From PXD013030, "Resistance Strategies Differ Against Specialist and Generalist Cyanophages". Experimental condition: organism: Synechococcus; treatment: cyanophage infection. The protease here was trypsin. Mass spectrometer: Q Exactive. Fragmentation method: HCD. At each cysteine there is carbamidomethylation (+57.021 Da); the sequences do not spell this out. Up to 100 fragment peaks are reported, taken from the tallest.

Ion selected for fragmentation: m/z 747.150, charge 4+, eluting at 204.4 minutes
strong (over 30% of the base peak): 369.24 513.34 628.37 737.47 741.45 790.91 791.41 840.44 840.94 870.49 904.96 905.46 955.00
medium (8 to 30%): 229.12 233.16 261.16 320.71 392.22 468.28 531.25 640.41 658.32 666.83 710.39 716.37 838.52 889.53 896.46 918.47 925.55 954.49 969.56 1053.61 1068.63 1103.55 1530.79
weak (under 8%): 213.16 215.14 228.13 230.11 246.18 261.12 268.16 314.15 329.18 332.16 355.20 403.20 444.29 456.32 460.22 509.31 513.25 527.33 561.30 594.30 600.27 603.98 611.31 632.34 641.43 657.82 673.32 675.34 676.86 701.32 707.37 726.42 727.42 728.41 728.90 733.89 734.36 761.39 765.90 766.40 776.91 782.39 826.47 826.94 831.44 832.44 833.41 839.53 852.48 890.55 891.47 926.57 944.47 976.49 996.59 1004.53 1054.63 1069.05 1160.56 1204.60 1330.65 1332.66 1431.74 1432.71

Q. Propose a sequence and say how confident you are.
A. LFLDKWDGQTQVVPSFAGASTPPVIVGR, near certain, 99%

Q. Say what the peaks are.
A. y4 at 444.29, y6 at 640.41, y6^2+ at 320.71, y7 at 737.47, y7^2+ at 369.24, y8 at 838.52, y9 at 925.55, y10 at 996.59, y11 at 1053.61, y15^2+ at 728.41, b2 at 261.16, b7 at 918.47, b9 at 1103.55, b10 at 1204.60, b11 at 1332.66, b11^2+ at 666.83, b12 at 1431.74, b12^2+ at 716.37, b13 at 1530.79, b13^2+ at 765.90, b11-18^2+ at 657.82, b11-17^2+ at 658.32, b12-18^2+ at 707.37, a2 at 233.16, internal PSF-18 at 314.15, internal TQV at 329.18, internal PSF at 332.16, internal PSFA at 403.20, internal PSFAG at 460.22, internal PSFAGA at 531.25, b13^2+ 13C at 766.40

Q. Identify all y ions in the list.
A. y4, y6, y7, y8, y9, y10, y11 and y15.

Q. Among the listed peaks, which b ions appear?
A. b2, b7, b9, b10, b11, b12 and b13.